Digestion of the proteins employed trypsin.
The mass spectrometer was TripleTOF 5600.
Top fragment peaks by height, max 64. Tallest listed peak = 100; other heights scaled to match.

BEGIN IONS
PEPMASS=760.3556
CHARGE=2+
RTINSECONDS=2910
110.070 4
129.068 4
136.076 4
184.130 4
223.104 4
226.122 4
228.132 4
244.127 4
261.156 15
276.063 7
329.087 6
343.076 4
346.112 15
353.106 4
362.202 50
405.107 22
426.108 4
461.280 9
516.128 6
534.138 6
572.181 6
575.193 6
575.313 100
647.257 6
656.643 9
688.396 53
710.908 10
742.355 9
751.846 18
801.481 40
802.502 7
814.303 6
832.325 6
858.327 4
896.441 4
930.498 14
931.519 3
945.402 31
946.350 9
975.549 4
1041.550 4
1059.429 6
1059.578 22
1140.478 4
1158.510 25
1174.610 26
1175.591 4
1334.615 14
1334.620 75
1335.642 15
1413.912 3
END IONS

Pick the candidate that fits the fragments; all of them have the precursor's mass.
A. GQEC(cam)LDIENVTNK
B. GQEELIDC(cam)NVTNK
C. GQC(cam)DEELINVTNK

C
Counting the matched b and y ions gives 8 for A, 8 for B and 14 for C.

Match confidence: 99%
Fragment matches: y2 = 261.156; y3 = 362.202; y4 = 461.280; y5 = 575.313; y6 = 688.396; y7 = 801.481; y9 = 1059.578; y10 = 1174.610; y11 = 1334.620; b3 = 346.112; b7 = 832.325; b8 = 945.402; b9 = 1059.429; b10 = 1158.510; y2-17 = 244.127; y9-18 = 1041.550; b3-17 = 329.087; b5-18 = 572.181; b7-18 = 814.303; b10-18 = 1140.478; prec-17^2+ = 751.846; int(IN) = 228.132; int(C(cam)D) = 276.063; int(C(cam)DE) = 405.107